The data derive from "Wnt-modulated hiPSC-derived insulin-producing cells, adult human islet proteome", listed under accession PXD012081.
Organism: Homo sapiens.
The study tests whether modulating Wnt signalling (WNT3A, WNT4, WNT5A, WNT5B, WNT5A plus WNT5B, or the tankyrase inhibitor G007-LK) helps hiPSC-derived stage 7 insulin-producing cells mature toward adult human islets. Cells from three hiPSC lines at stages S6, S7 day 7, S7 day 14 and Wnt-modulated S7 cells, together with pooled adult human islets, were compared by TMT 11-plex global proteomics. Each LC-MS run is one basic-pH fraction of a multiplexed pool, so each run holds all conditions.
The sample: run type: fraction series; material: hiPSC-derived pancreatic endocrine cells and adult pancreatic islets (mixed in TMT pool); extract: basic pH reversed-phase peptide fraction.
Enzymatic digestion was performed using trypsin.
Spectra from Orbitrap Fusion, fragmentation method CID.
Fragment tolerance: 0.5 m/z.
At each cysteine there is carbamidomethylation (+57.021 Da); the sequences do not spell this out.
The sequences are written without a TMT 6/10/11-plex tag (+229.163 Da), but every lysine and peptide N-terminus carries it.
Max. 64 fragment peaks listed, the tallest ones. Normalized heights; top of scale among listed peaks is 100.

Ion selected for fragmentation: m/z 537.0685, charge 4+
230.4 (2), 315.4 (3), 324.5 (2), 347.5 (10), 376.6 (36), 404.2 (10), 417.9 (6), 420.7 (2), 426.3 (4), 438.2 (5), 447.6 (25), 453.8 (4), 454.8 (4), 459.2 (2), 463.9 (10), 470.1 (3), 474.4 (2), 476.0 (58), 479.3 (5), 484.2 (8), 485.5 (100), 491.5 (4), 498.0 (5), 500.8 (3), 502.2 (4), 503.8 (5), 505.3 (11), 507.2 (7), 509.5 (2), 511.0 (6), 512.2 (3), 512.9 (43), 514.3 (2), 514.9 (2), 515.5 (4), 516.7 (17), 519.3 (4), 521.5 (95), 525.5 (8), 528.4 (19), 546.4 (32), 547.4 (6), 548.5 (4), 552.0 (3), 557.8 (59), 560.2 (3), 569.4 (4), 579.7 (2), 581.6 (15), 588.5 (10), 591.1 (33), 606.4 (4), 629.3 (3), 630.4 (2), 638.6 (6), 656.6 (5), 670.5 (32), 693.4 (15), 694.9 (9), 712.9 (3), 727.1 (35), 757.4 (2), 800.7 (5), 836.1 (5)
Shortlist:
#1 M(ox)VHKPSGQIM(ox)AVK [near certain]
Theoretical neutral mass: 2144.2418 Da
Precursor error: +1.4 ppm
Backbone bonds with an ion: 5 of 12
Organism: Homo sapiens
Residues the ladder does not order: M1-K4, P5-G7, A11-K13
Fragment annotation: 347.5: y4++ | 447.6: b8+++ | 528.4: y3-H2O+ | 546.4: y3+ | 547.4: y3+ isotope | 557.8: b11+++ or y11+++ | 588.5: y9++ | 606.4: b7++ | 670.5: b8++ | 693.4: y4+ | 727.1: b9++